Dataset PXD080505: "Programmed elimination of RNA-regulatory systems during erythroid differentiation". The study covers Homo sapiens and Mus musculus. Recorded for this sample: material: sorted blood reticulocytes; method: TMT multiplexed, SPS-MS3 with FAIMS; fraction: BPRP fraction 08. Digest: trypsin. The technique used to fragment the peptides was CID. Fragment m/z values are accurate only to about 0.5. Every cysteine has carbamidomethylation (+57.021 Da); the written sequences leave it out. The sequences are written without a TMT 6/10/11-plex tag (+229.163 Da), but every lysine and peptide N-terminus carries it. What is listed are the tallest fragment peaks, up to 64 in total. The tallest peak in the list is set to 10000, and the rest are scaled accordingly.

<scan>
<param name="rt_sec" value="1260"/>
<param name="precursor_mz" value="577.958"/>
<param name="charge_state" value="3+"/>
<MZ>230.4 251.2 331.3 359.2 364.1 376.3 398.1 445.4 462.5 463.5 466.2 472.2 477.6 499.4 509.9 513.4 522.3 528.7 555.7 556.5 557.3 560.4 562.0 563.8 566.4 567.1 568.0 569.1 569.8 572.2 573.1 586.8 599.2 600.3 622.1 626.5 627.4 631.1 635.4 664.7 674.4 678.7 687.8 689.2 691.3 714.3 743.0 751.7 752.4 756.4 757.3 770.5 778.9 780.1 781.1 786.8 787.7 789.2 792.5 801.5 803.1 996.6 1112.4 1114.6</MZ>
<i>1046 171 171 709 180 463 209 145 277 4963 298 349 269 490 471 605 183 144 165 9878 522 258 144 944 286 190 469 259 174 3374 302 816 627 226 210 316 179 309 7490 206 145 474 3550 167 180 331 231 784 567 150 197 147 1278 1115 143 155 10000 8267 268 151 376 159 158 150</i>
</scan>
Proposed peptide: ELQNSMAEDSK with a sodium ion in place of a proton (+21.982 Da); the site is not settled [0.90]
From protein: Structural maintenance of chromosomes protein 2 (Smc2, Q8CG48)
Protein positions: 333-343
Species: Mus musculus
Measured neutral mass: 1730.852 Da
Assignments:
- y1 +K, 376.3
- y2 +S, 463.5
- y6^2, 466.2
- y7^2 +S, 509.9
- y9^2 +QN, 631.1
- y10^2 +L, 687.8
- b2 +EL, 472.2
- b4 +QN, 714.3
- b9^2, 635.4
- b9-H2O^2, 626.5
- parent-H2O^3, 572.2